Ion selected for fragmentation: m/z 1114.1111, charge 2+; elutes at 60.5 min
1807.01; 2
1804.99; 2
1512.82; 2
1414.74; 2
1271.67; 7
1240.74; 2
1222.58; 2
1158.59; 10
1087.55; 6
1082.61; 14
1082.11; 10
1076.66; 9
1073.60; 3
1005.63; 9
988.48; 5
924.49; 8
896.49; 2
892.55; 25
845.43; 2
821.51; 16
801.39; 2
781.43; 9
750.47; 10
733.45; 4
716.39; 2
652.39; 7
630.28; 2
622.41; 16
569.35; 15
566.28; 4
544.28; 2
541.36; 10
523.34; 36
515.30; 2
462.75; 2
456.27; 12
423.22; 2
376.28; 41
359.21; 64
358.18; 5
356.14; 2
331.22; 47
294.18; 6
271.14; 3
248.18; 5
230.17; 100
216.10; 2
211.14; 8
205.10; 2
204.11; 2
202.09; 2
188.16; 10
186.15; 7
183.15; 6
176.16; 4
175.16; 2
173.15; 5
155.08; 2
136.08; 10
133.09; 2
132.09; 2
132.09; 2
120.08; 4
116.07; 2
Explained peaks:
376.28 y_1 +K(+229.16)
523.34 y_2 +F
622.41 y_3 +V
750.47 y_4 +Q
821.51 y_5 +A
892.55 y_6 +A
1005.63 y_7 +I
1076.66 y_8 +A
359.21 b_1 +(+229.16)-E
456.27 b_2 +P
569.35 b_3 +L
716.39 b_4 +M(+15.99)
845.43 b_5 +E
988.48 b_6 +E(+14.02)
1222.58 b_8 +YA
733.45 y_4-NH3
652.39 b_4-CH4SO
781.43 b_5-CH4SO
924.49 b_6-CH4SO
1087.55 b_7-CH4SO
1158.59 b_8-CH4SO
1271.67 b_9-CH4SO
331.22 a_1
541.36 a_3
1082.11 parent-CH4SO^2
183.15 internal-PL-CO
211.14 internal-PL
271.14 internal-AAQ
358.18 internal-PLM(+15.99)
630.28 internal-PLM(+15.99)EE(+14.02)
120.08 F immonium
136.08 Y immonium
230.17 tag ion
1082.61 parent-CH4SO^2 M+1
Assignment: (+229.16)-EPLM(+15.99)EE(+14.02)YAIAAQVFK(+229.16) (confidence 0.85)
PTMs: a TMT 6/10/11-plex tag on the N-terminus, oxidation on M4, methylation on E6 and a TMT 6/10/11-plex tag on K15; Precursor error: +2.9 ppm; Matched intensity: 86%; Backbone bonds with an ion: 14 of 14; Source protein: AMP deaminase 1 (Ampd1, Q3V1D3); Position in protein: 657-671; Species: Mus musculus

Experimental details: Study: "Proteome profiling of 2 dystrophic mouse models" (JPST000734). Organism: Mus musculus. Recorded for this sample: strain: C57BL/6 background; material: tibialis anterior muscle; health: mixed: healthy and Duchenne muscular dystrophy models; time: 80 weeks of age; multiplexed genotypes: wild type, mdx, mdx52 (3 mice each); fraction: IEF fraction 48. Digest: trypsin. Peptides were fragmented with HCD and the spectra were recorded on Q Exactive.